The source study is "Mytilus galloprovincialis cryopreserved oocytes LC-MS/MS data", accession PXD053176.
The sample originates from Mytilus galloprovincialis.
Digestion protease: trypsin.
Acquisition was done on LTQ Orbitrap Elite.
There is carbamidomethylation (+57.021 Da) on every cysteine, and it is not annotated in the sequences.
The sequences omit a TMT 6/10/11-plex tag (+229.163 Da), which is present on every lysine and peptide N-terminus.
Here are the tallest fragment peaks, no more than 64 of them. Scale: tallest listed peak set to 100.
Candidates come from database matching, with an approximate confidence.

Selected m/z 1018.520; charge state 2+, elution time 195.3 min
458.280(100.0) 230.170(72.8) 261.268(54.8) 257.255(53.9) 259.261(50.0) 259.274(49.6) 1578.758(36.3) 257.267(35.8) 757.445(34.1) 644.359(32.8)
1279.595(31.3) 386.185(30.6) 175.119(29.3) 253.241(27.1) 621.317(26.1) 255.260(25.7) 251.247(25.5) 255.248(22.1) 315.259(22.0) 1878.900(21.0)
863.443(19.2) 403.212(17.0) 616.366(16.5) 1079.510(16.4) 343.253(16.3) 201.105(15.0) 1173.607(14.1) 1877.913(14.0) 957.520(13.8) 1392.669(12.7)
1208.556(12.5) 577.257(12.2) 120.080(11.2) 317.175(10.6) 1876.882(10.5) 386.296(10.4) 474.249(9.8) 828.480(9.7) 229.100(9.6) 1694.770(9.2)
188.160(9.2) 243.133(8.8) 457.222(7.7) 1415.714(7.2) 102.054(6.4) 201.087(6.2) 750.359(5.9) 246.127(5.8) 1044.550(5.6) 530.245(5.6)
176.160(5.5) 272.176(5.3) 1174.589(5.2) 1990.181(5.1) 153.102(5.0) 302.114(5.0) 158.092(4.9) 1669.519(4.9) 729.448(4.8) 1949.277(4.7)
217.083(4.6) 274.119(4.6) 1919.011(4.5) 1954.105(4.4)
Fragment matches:
y1 +R 175.119
y3 +PM 403.212
y4 +A 474.249
y5 +F 621.317
y6 +E 750.359
y7 +L 863.443
y9 +SE 1079.510
y10 +E 1208.556
y11 +A 1279.595
y12 +I 1392.669
y13 +W 1578.758
b1 +L 343.253
b2 +D 458.280
b3 +W 644.359
b4 +I 757.445
b5 +A 828.480
b6 +E 957.520
b7 +S 1044.550
b8 +E 1173.607
b10 +LE 1415.714
y1-NH3 158.092
y3-NH3 386.185
y4-NH3 457.222
a1 315.259
a3 616.366
a4 729.448
internal AE 201.087
internal PM-CO 201.105
internal ES 217.083
internal PM 229.100
internal EL 243.133
internal DW-CO 274.119
internal DW 302.114
immonium E 102.054
immonium F 120.080
whole tag 230.170
Peptide matches: {"LDWIAESELEFAPMR": 0.99}
Intensity explained: 58%; Stretches of unproven order: P13-M14